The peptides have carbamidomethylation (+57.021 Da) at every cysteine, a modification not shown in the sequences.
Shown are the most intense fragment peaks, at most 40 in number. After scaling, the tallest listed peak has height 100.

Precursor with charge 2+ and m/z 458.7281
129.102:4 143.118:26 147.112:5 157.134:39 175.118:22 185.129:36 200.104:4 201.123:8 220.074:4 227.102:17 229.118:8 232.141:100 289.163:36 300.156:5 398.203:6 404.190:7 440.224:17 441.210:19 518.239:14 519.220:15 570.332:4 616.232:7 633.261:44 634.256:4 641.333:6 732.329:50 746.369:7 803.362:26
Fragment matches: y1+ (175.118); y2+ (289.163); y3+ (404.190); y4+ (519.220); y5+ (633.261); y6+ (732.329); y7+ (803.362); b2+ (185.129); y5-NH3+ (616.232); a2+ (157.134)
Putative IDs:
1. LAVNDDNR | 99%
Mods: none; Elemental formula: C36H61N13O15; Calculated mass: 915.4410 Da; Precursor mass error: +0.7 ppm; Explained intensity: 52%; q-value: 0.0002; Protein match: Transcobalamin-2 (TCN2, A0A8C0TJF2); Taxon: Canis lupus; Precursor neutral mass: 915.442 Da; Residues the ladder does not order: none

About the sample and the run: Source species: Canis lupus familiaris. Serum-free media cleared by stepwise centrifugation and 0.22 µm filtration; sEVs pelleted by ultracentrifugation (P100); TCA precipitation; DTT/iodoacetic acid; trypsin; SCX and C18 tip cleanup; EASY-nLC 1200 with Q Exactive Plus, data-dependent MS/MS. Sample conditions: strain: MDCK; material: small extracellular vesicles (100,000 g pellet) from conditioned medium; medium: culture medium without fetal bovine serum. Proteins were cut into peptides with trypsin.